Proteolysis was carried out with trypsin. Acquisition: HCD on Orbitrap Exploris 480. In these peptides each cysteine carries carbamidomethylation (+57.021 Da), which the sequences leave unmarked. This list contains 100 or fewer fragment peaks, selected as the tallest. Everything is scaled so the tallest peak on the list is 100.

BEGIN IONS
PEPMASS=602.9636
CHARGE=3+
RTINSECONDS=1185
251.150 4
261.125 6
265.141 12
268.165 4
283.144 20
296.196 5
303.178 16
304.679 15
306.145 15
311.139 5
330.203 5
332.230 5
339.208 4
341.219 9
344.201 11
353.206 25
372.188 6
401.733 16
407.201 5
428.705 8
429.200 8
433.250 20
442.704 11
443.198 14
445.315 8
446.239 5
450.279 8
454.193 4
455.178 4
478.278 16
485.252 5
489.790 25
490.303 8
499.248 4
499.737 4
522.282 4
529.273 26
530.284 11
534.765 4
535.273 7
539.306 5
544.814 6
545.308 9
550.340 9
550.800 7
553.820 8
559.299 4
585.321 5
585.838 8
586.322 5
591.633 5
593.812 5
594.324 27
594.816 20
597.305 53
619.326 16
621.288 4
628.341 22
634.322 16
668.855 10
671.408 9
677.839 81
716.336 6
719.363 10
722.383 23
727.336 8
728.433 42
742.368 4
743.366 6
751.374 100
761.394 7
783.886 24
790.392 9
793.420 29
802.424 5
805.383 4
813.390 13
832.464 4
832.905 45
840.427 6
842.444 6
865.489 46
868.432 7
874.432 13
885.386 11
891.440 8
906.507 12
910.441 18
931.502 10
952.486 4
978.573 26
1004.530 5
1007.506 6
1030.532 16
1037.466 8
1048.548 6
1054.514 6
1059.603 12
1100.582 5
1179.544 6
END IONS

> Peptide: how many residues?
The peptide has 16 residues.

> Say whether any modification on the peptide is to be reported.
No, none to report.

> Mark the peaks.
ion	m/z
y2+	303.178
y4+	529.273
y4++	265.141
y5+	628.341
y6+	743.366
y6++	372.188
y7+	842.444
y9+	1054.514
y11++	634.322
y12++	677.839
y13++	751.374
y14++	832.905
y15++	868.432
b3+	306.145
b11+	1179.544
y10-NH3++	597.305
y13-H2O++	742.368
internal DVDV	429.200

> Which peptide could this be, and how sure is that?
AAYFSGRPDVDVPEQR - confident, 99%

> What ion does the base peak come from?
m/z 751.374 is labelled y13++, which refers to the last 13 residues (FSGRPDVDVPEQR), charge 2+.